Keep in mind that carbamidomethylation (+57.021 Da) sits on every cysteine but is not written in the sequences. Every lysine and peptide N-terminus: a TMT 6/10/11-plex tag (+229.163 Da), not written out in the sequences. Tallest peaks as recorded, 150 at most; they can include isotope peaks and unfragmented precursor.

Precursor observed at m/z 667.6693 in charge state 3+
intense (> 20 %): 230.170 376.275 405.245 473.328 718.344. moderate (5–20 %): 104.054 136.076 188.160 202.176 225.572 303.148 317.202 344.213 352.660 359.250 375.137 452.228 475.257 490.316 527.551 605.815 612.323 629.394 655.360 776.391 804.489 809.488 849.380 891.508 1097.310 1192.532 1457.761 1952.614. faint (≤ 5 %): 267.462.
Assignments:
mz,ion
376.28,y1+
490.32,y2+
809.49,y4+
405.25,y4++
344.21,b1+
475.26,b2+
718.34,b4+
849.38,b5+
1192.53,b8+
359.25,y1-NH3+
629.39,y3-NH3+
104.05,immonium M
136.08,immonium Y
230.17,tag ion
Top candidate: NMQDMVEDYRNK [0.99]
Modified residues: only the fixed ones
Chemical formula: C78[13C]8H139N21[15N]2O27S2
Share of listed intensity explained: 64%
Cleavages seen: 7 of 11
Measured neutral mass: 1999.986 Da
Order taken from the database: Q3-D4, V6-D8, Y9-R10

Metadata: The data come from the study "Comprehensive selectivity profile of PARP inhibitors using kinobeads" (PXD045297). The sample was prepared from Homo sapiens. Recorded for this sample: material: lysate mix of HEK293, K-562, HepG2 cells and placenta; method: kinobeads pull-down, TMT labelled. The proteins had been digested by trypsin.